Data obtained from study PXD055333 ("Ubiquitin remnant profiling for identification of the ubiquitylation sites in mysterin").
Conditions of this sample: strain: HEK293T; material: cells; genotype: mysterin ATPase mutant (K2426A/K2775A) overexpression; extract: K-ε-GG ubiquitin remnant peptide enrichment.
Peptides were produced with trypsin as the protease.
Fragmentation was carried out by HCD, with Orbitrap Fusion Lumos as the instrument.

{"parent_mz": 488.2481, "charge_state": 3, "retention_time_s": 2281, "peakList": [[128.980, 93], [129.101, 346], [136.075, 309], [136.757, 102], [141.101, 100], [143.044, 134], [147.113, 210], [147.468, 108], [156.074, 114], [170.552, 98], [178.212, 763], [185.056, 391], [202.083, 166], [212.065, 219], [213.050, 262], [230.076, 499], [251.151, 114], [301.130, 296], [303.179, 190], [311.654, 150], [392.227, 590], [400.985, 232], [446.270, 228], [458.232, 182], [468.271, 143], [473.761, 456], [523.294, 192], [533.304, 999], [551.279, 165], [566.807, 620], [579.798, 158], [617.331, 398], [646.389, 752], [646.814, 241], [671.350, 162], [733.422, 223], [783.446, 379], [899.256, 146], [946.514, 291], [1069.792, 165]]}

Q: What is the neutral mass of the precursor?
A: 1461.722 Da, obtained as 3 × (m/z − 1.00728).

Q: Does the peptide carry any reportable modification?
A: Yes, the peptide bears a diglycine remnant of ubiquitin on K11.

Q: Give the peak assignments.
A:
129.101  y1-H2O
136.075  immonium Y
147.113  y1
202.083  a2
212.065  b2-H2O
213.050  b2-NH3
230.076  b2
251.151  internal HI
301.130  internal YH
392.227  y6++
446.270  y3
473.761  y7++
523.294  y8++
533.304  y4
566.807  y9++
617.331  y10++
646.389  y5
783.446  y6
946.514  y7

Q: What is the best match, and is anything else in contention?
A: DNTSVYHISGK(gg)K
Confidence: 0.90
Not ruled out: DNTSVYHISGKK(gg) (0.10)

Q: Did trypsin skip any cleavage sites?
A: No site was missed.

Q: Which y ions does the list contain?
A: y1, y3, y4, y5, y6, y7, y8, y9 and y10.